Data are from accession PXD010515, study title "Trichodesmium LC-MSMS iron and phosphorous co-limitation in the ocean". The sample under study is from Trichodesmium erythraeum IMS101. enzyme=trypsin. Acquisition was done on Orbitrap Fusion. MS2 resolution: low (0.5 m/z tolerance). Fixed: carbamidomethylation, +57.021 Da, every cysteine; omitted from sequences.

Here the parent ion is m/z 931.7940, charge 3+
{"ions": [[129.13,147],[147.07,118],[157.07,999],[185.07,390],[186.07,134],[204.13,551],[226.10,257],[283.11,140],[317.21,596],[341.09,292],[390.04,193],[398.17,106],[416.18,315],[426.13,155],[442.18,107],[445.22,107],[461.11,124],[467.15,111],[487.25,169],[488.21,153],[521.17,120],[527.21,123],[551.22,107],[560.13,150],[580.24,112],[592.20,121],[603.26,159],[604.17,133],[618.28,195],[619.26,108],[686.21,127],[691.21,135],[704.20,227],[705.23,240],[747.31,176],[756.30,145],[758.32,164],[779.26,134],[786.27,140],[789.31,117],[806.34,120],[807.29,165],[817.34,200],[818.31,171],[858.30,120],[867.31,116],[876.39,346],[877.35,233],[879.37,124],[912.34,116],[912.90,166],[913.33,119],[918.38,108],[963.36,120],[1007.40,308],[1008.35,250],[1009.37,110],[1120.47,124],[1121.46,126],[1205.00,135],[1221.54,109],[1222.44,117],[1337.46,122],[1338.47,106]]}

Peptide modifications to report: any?
No modifications to list.

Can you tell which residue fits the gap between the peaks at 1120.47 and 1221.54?
The observed gap, 101.07, agrees with the residue mass of threonine (T), 101.05.

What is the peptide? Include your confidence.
{"ALSDGPQSLTPDKFDTLMEEMAVIGK": "99%"}

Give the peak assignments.
y1: 147.07
a2: 157.07
b2: 185.07
y2: 204.13
y3: 317.21
y4-H2O: 398.17
y4: 416.18
b5-H2O: 426.13
y5: 487.25
y6: 618.28
y7: 747.31
b8: 756.30
y14²⁺: 806.34
y8: 876.39
y8 iso1: 877.35
y16²⁺: 912.90
y17²⁺: 963.36
y9: 1007.40
y9 iso1: 1008.35
y10: 1120.47
y11: 1221.54